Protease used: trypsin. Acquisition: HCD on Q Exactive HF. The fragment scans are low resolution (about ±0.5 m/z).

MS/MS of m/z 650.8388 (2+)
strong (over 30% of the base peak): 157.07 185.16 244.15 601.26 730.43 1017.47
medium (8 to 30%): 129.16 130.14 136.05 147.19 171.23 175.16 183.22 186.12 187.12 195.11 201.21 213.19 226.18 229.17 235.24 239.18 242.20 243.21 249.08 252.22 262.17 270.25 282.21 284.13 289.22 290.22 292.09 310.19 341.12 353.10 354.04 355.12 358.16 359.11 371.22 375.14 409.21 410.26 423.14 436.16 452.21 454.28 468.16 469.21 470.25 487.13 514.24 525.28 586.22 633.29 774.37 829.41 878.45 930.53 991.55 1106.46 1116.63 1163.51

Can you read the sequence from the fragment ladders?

Precursor neutral mass is 1299.663 Da (m/z 650.8388, charge state 2+).

Stepping through the y ions from the C-terminus, beginning from water plus a proton (19.018):
y1 147.19: +128.17 = K/Q
y2 244.15: +96.96 = P
y3 359.11: +114.96 = D
y4 487.13: +128.02 = K/Q
y ion 601.26: +114.13 = a mass that would fit N, or G + G
y ion 730.43: +129.17 = E
y ion 829.41: +98.98 = V
y ion 930.53: +101.12 = T
y ion 1017.47: +86.94 = S
y ion 1116.63: +99.16 = V
What is left from the last y ion to MH+: 184.04 = a gap that may be A + L/I, or P + S (this step gives no order)

b-ion series, N-terminus onward, starting at 1.007 (a proton):
b2 185.16: +184.15 = a gap that may be A + L/I, or P + S (this step gives no order)
b3 284.13: +98.97 = V
b4 371.22: +87.09 = S

Together the steps give <184.15>VSTVE<114.13>(K/Q)DP(K/Q), with each open stretch written as its mass.

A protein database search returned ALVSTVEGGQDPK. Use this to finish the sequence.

AL accounts for the 184.15 gap (calc. 184.121).
GG accounts for the 114.13 gap (calc. 114.043).
The whole peptide comes to 1299.667 Da, against 1299.663 measured.

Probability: 0.99
Assignments: 147.19: y1; 244.15: y2; 359.11: y3; 487.13: y4; 601.26: y6; 730.43: y7; 829.41: y8; 930.53: y9; 1017.47: y10; 1116.63: y11; 185.16: b2; 284.13: b3; 371.22: b4; 129.16: y1-H2O; 226.18: y2-H2O; 341.12: y3-H2O; 469.21: y4-H2O; 353.10: b4-H2O; 454.28: b5-H2O; 157.07: a2